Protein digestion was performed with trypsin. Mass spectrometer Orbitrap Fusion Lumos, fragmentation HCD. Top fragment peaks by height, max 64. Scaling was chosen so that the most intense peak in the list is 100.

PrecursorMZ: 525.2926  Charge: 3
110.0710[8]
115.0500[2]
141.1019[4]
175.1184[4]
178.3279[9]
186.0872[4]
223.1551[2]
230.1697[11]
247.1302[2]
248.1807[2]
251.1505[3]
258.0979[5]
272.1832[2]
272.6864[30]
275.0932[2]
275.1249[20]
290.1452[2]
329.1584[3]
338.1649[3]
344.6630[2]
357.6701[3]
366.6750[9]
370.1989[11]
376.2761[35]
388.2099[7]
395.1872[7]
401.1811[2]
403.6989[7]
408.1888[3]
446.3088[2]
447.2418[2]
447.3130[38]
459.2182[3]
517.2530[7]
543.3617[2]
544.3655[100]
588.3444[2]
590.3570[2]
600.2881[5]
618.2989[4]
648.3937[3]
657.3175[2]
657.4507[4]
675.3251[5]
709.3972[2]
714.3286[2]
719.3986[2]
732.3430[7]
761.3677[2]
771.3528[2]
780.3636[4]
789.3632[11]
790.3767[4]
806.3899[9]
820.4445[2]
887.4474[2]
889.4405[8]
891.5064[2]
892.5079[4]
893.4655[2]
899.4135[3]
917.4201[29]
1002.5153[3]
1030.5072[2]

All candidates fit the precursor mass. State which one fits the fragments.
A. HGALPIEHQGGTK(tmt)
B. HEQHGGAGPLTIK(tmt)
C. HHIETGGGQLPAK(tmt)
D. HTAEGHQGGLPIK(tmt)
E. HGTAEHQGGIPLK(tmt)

Option C, HHIETGGGQLPAK(tmt).

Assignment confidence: very strong, 99%
Matched peaks:
m/z 544.3655: y3
m/z 447.3130: y2
m/z 376.2761: y1
m/z 272.6864: y3^2
m/z 917.4201: b9
m/z 275.1249: b2
m/z 230.1697: intact tag
m/z 789.3632: b8
m/z 370.1989: b3-H2O
m/z 366.6750: b7^2
m/z 110.0710: immonium H
m/z 395.1872: b8^2
m/z 388.2099: b3
m/z 517.2530: b4
m/z 732.3430: b7
m/z 600.2881: b5-H2O
m/z 675.3251: b6
m/z 186.0872: GQ internal
m/z 657.4507: y4
m/z 618.2989: b5
m/z 338.1649: b6^2
m/z 1002.5153: a10
m/z 329.1584: b6-H2O^2
m/z 251.1505: HI internal
m/z 899.4135: b9-H2O
m/z 357.6701: b7-H2O^2
m/z 459.2182: b9^2
m/z 115.0500: GG internal
m/z 714.3286: b7-H2O
m/z 771.3528: b8-H2O
m/z 657.3175: b6-H2O
m/z 761.3677: a8
m/z 247.1302: a2
m/z 1030.5072: b10
m/z 223.1551: HI-CO internal